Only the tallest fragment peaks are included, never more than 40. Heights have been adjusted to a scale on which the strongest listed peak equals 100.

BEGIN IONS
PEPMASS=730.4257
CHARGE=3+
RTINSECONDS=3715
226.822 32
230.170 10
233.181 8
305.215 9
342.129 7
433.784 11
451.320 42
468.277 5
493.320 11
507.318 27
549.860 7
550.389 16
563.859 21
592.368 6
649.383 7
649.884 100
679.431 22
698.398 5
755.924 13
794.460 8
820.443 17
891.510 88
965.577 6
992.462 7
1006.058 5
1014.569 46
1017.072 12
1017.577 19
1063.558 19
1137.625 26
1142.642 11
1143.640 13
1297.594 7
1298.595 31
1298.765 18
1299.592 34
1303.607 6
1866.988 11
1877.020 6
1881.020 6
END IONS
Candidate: [+304.2071]-K[+304.2071]EFIGDPDEVK[+304.2071] [confident]
Modifications: a TMTpro tag on the N-terminus, a TMTpro tag on K1 and a TMTpro tag on K11
Theoretical neutral mass: 2188.2561 Da
Matched intensity: 56%
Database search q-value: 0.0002
Species: Bdellovibrio bacteriovorus
Residues whose order the peaks leave open: K1-E2
What each peak is: 305.215 -> tag ion, 342.129 -> internal PDE, 433.784 -> b2++, 451.320 -> y1, 507.318 -> b3++, 550.389 -> y2, 563.859 -> b4++, 592.368 -> b5++, 649.884 -> b6++, 679.431 -> y3, 755.924 -> b8++, 794.460 -> y4, 820.443 -> b9++, 891.510 -> y5, 1063.558 -> y7, 1298.765 -> b6

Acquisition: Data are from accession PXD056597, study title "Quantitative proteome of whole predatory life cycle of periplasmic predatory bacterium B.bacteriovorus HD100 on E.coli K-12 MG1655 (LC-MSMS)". Species: Bdellovibrio bacteriovorus HD100. Conditions of this sample: strain: HD100 and K-12 MG1655; material: cell pellet; genotype: wild type; medium: Ca/HEPES buffer. The digesting enzyme was trypsin. These spectra were measured on Orbitrap Fusion Lumos.